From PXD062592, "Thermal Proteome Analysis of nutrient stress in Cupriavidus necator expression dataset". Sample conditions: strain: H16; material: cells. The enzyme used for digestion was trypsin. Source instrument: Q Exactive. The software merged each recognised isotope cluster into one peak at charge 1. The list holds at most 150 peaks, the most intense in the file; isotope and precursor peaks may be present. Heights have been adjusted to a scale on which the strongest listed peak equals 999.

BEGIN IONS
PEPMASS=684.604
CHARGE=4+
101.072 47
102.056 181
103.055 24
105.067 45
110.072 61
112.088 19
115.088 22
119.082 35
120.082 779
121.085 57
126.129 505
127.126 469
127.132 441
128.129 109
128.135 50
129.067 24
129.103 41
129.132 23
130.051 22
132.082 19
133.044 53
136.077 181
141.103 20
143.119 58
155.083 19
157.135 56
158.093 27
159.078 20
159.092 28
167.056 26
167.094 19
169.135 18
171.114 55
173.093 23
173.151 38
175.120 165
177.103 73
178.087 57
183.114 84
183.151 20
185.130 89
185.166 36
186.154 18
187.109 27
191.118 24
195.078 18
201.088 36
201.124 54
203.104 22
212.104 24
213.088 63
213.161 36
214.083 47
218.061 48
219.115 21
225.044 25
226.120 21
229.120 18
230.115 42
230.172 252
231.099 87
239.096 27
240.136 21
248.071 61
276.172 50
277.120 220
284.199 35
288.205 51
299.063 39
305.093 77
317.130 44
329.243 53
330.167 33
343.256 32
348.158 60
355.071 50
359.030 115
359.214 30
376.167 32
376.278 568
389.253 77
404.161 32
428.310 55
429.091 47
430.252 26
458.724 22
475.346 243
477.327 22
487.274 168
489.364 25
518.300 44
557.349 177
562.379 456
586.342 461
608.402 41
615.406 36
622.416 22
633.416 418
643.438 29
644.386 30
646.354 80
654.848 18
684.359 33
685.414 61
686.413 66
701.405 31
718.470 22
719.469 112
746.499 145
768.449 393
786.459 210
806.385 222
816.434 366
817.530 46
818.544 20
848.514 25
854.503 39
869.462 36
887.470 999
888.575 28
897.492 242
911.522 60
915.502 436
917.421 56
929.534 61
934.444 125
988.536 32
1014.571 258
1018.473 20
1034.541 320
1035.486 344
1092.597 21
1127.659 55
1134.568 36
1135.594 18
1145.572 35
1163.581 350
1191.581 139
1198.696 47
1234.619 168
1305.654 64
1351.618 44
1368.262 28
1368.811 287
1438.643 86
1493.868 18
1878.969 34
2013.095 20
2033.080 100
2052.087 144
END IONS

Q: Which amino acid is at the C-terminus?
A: Arginine (R)

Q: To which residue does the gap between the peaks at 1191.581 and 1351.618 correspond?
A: Spacing 160.037 -> cysteine (C) with carbamidomethylation, residue mass 160.031.

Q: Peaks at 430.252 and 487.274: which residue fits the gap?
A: The observed gap, 57.022, agrees with the residue mass of glycine (G), 57.021.

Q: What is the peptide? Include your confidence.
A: (+229.16)-EAGVVTEVIAVSC(+57.02)GVTQC(+57.02)QETLR
P(correct): 99%

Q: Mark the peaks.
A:
  101.07 immonium Q
  102.06 immonium E
  112.09 immonium R-17
  126.13 reporter ion
  127.13 reporter ion
  127.13 reporter ion
  128.13 reporter ion
  128.14 reporter ion
  129.13 reporter ion
  133.04 immonium C(cam)
  158.09 y1-17
  175.12 y1
  230.17 cleaved tag
  284.20 internal-VIA
  288.21 y2
  305.09 internal-SC(+57.02)G
  317.13 internal-C(+57.02)GV
  330.17 internal-VTE
  359.21 b1
  389.25 y3
  404.16 internal-VSC(+57.02)G
  430.25 b2
  458.72 y7-18(2+)
  487.27 b3
  518.30 y4
  586.34 b4
  646.35 y5
  768.45 b6-18
  786.46 b6
  806.39 y6
  897.49 b7-18
  915.50 b7
  917.42 y7-17
  934.44 y7
  1014.57 b8
  1018.47 y8-17
  1035.49 y8
  1127.66 b9
  1134.57 y9
  1191.58 y10
  1198.70 b10
  1351.62 y11
  1438.64 y12

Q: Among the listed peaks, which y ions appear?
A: y1, y2, y3, y4, y5, y6, y7, y8, y9, y10, y11 and y12.

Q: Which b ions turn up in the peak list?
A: b1, b2, b3, b4, b6, b7, b8, b9 and b10.